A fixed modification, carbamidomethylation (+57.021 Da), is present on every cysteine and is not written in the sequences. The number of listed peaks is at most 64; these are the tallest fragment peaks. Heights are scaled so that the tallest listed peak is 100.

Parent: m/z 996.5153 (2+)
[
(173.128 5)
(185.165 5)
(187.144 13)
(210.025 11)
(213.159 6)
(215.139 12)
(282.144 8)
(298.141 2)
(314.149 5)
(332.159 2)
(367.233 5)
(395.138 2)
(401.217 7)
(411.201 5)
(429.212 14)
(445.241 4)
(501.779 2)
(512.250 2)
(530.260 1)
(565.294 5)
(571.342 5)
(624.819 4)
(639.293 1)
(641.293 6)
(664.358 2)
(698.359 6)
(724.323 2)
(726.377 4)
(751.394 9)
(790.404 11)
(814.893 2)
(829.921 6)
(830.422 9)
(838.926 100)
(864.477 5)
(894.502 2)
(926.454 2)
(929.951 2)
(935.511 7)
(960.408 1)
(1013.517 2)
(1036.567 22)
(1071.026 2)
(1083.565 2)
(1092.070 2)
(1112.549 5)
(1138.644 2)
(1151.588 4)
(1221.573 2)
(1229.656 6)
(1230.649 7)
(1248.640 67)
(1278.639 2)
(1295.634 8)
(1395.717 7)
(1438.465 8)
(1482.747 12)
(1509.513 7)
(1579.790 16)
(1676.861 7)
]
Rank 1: TLTPPSFPDTALSVSTTTR
Probability: 99%
Close rivals: -
Modified residues: none | Molecular formula: C87H142N22O31 | Calculated monoisotopic mass: 1991.0211 Da | Mass error: -2.6 ppm | Bonds covered: 13 of 18 | Species: Salmo salar | Measured neutral mass: 1991.016 Da | Peptide ends: one end was not made by the enzyme
What each peak is:
187.144  a2
215.139  b2
282.144  int. PPS
314.149  int. PSF-H2O
332.159  int. PSF
429.212  int. PPSF
565.294  y5
624.819  y12²⁺
641.293  int. PPSFPD
664.358  y6
698.359  y13²⁺
726.377  b7-H2O
751.394  y7
790.404  y15²⁺
829.921  y16-H2O²⁺
830.422  y16-NH3²⁺
838.926  y16²⁺
864.477  y8
935.511  y9
1036.567  y10
1151.588  y11
1230.649  y12-H2O
1248.640  y12
1395.717  y13
1482.747  y14
1579.790  y15
1676.861  y16

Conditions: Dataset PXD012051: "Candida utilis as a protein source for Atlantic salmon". Organism(s): Salmo salar. Recorded for this sample: material: blood plasma. Protein digestion was performed with trypsin. Instrument: Q Exactive.